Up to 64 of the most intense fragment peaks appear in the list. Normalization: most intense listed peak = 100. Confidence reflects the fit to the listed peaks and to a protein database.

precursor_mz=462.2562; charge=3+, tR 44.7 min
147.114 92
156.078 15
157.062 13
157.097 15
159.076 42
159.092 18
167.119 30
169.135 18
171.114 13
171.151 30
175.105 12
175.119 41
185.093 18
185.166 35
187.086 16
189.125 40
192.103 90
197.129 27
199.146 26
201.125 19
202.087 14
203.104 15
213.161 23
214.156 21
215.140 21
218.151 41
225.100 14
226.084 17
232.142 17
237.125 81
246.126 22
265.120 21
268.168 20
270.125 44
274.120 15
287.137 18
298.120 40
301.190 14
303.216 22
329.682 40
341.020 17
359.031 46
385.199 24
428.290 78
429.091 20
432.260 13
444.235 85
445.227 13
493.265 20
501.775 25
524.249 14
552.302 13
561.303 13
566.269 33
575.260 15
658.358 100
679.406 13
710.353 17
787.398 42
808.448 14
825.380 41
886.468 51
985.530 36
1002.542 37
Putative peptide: SAQIVVEPEEKR
Confidence in the match: 99%
Other contenders: -
Modifications: none
Calculated monoisotopic mass: 1383.7358 Da
Precursor error: +7.9 ppm
Bond coverage: 10 of 11
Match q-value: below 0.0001
Observed mass: 1383.747 Da
Labelled peaks:
147.114 92 unassigned
156.078 15 unassigned
157.062 13 unassigned
157.097 15 unassigned
159.076 42 b2
159.092 18 unassigned
167.119 30 unassigned
169.135 18 unassigned
171.114 13 unassigned
171.151 30 unassigned
175.105 12 unassigned
175.119 41 y1
185.093 18 unassigned
185.166 35 unassigned
187.086 16 unassigned
189.125 40 unassigned
192.103 90 unassigned
197.129 27 unassigned
199.146 26 unassigned
201.125 19 unassigned
202.087 14 unassigned
203.104 15 unassigned
213.161 23 unassigned
214.156 21 unassigned
215.140 21 unassigned
218.151 41 unassigned
225.100 14 unassigned
226.084 17 unassigned
232.142 17 unassigned
237.125 81 unassigned
246.126 22 unassigned
265.120 21 unassigned
268.168 20 unassigned
270.125 44 unassigned
274.120 15 unassigned
287.137 18 b3
298.120 40 unassigned
301.190 14 unassigned
303.216 22 y2
329.682 40 y5 2+
341.020 17 unassigned
359.031 46 unassigned
385.199 24 y6-H2O 2+
428.290 78 unassigned
429.091 20 unassigned
432.260 13 y3
444.235 85 unassigned
445.227 13 unassigned
493.265 20 unassigned
501.775 25 unassigned
524.249 14 unassigned
552.302 13 unassigned
561.303 13 y4
566.269 33 unassigned
575.260 15 unassigned
658.358 100 y5
679.406 13 unassigned
710.353 17 unassigned
787.398 42 y6
808.448 14 unassigned
825.380 41 unassigned
886.468 51 y7
985.530 36 y8
1002.542 37 unassigned

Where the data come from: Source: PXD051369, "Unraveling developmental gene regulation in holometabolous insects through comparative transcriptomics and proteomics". Organism: Bombyx mori. Recorded for this sample: material: whole animal; time: egg, freshly laid (white); stage: egg. Digested with trypsin. Instrument: Orbitrap Exploris 480 (fragmentation by HCD).